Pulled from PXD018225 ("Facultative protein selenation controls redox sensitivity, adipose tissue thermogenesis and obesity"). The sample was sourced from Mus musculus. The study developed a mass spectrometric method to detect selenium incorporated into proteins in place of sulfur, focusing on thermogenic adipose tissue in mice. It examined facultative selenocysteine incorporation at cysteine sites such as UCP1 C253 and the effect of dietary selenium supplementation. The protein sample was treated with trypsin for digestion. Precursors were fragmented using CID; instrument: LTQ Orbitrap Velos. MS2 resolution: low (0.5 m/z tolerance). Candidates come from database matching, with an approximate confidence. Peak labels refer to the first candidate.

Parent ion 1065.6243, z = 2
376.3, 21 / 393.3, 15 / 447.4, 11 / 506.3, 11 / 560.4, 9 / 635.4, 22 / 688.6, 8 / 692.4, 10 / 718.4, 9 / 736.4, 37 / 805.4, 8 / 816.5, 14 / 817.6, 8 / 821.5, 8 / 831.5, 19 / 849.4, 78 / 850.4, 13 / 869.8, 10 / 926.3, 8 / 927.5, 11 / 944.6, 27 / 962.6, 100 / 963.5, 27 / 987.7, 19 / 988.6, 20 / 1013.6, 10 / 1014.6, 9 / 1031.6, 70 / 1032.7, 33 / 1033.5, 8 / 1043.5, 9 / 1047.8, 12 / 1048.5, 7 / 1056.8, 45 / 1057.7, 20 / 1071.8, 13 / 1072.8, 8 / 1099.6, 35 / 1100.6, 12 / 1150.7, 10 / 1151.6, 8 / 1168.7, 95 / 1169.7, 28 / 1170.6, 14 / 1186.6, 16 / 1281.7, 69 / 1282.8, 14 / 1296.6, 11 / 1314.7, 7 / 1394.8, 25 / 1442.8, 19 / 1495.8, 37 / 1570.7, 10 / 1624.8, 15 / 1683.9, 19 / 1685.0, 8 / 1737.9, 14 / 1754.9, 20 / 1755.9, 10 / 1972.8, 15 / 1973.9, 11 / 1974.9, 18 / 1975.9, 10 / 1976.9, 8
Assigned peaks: 376.3: y1 | 393.3: b1 | 447.4: y2 | 506.3: b2 | 560.4: y3 | 635.4: b3 | 718.4: b4-H2O | 736.4: b4 | 816.5: y5 | 817.6: y5 13C | 821.5: a5 | 831.5: b5-H2O | 849.4: b5 | 850.4: b5 13C | 927.5: y6-NH3 | 944.6: y6 or b6-H2O | 962.6: b6 | 963.5: b6 13C | 1013.6: y7-H2O | 1031.6: y7 | 1032.7: y7 13C | 1056.8: parent-H2O++ | 1099.6: b7 | 1100.6: b7 13C | 1150.7: y8-H2O | 1168.7: y8 | 1169.7: y8 13C | 1186.6: b8 | 1281.7: y9 | 1282.8: y9 13C | 1296.6: b9-H2O | 1314.7: b9 | 1394.8: y10 | 1442.8: b10 | 1495.8: y11 | 1570.7: b11 | 1624.8: y12 | 1683.9: b12 | 1685.0: b12 13C | 1737.9: y13 or b13-NH3 | 1754.9: b13 | 1755.9: b13 13C
Leading candidate: (tmt)-YLETLLHSQQQLAK(tmt) (confidence 99%)
Formula: C91[13C]8H162N22[15N]2O27 | Bonds covered: 13 of 13 | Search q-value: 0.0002